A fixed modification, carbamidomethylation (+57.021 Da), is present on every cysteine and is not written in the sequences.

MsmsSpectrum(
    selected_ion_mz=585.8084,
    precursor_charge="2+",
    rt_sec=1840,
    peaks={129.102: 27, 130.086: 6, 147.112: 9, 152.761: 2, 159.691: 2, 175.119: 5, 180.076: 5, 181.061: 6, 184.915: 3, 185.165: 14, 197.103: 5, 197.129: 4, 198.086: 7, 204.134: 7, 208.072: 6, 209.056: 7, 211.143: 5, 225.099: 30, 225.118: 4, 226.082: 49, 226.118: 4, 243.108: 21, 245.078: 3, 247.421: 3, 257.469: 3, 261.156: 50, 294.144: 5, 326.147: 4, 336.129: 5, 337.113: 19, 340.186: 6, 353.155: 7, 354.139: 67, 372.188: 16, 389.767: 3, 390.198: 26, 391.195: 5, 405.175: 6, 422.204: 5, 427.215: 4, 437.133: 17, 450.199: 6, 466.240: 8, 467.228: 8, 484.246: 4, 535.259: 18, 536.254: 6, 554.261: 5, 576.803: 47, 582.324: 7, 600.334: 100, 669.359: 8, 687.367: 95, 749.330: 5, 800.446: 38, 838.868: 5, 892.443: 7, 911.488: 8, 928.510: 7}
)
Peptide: QNQLSPLEGGK
Probability: 99%
Mods: none
Molecular formula: C49H83N15O18
Calculated mass: 1169.6041 Da
Explained intensity: 78%
Bonds covered: 8 of 10
Source protein: Homeobox protein SIX1 (SIX1, Q15475)
Position in protein: 200-210
Species: Homo sapiens
Measured neutral mass: 1169.602 Da
Assignments: 129.10 = y1-H2O, 130.09 = y1-NH3, 147.11 = y1, 204.13 = y2, 211.14 = PL internal, 225.10 = b2-H2O, 226.08 = b2-NH3, 243.11 = b2, 261.16 = y3, 340.19 = PLE internal, 353.16 = b3-H2O, 354.14 = b3-NH3, 372.19 = y4-H2O, 390.20 = y4, 427.22 = SPLE internal, 466.24 = b4-H2O, 467.23 = b4-NH3, 484.25 = b4, 554.26 = b5-NH3, 576.80 = parent-H2O++, 582.32 = y6-H2O, 600.33 = y6, 669.36 = y7-H2O, 687.37 = y7, 800.45 = y8, 892.44 = b8-H2O, 911.49 = y9-NH3, 928.51 = y9

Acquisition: Sample source (organism): Homo sapiens. Digest: trypsin. Ion dissociation was performed by HCD.